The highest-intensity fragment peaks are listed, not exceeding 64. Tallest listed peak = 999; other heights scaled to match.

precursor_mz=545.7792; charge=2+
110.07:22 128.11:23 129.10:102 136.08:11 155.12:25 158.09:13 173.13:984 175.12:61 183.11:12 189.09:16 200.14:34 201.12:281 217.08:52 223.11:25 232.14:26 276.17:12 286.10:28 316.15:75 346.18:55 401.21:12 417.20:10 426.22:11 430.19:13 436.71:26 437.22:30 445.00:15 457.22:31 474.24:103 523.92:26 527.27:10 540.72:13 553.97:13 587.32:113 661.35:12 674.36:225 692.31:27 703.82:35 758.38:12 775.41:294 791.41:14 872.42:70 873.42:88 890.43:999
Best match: TVDTSLQNGR
Posterior probability: 99%
Intensity explained: 87%
Cleavages seen: 8 of 9
From protein: Eukaryotic translation initiation factor 3 subunit F (EIF3F, O00303)
Organism: Homo sapiens
Interpreted peaks:
890.43	y8
173.13	a2
775.41	y7
201.12	b2
674.36	y6
587.32	y5
474.24	y4
873.42	y8-NH3
316.15	b3
872.42	y8-H2O
175.12	y1
346.18	y3
217.08	internal-DT
457.22	y4-NH3
436.71	y8-H2O 2+
232.14	y2
189.09	internal-TS
158.09	y1-NH3
758.38	y7-NH3
183.11	b2-H2O
417.20	b4

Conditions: Species: Homo sapiens. The data were collected using HCD fragmentation.